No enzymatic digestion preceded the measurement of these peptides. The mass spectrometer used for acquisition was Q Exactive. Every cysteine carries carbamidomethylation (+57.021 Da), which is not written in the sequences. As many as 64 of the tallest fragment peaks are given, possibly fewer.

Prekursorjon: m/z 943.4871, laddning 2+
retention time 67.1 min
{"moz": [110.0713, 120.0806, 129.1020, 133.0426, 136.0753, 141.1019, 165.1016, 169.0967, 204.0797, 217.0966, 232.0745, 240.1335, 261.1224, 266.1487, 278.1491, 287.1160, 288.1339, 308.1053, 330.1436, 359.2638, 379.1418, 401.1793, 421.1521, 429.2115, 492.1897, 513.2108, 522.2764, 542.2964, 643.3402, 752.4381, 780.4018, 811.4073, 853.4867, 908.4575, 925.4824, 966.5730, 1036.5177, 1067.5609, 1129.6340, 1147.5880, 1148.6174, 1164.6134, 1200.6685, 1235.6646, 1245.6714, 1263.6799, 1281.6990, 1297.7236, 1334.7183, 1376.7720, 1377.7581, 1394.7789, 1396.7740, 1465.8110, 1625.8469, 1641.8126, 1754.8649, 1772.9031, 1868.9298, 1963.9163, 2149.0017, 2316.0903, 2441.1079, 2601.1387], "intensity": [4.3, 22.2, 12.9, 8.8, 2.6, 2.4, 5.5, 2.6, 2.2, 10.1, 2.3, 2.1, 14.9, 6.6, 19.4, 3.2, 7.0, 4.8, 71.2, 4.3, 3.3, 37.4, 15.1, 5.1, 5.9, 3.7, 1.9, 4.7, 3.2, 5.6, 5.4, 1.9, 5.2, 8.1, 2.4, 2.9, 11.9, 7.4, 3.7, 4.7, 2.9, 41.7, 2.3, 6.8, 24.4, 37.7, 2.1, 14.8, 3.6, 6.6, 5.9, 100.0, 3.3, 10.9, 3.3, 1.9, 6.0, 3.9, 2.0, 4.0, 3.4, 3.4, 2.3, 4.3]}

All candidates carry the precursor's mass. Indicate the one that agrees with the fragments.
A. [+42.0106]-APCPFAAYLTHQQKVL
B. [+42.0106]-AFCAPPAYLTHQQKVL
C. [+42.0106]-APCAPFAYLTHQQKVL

Option B.

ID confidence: confident, 99%
Fragment annotation: 359.2638 (y3) | 752.4381 (y6) | 853.4867 (y7) | 966.5730 (y8) | 1129.6340 (y9) | 1200.6685 (y10) | 1297.7236 (y11) | 1394.7789 (y12) | 1465.8110 (y13) | 1625.8469 (y14) | 1772.9031 (y15) | 261.1224 (b2) | 421.1521 (b3) | 492.1897 (b4) | 1754.8649 (b15) | 1376.7720 (y12-H2O) | 1377.7581 (y12-NH3) | 266.1487 (internal-APP) | 379.1418 (internal-FCA) | 429.2115 (internal-PPAY) | 522.2764 (internal-HQQK) | 542.2964 (internal-PPAYL) | 643.3402 (internal-PPAYLT) | 110.0713 (imm H) | 120.0806 (imm F) | 133.0426 (imm C(cam)) | 136.0753 (imm Y)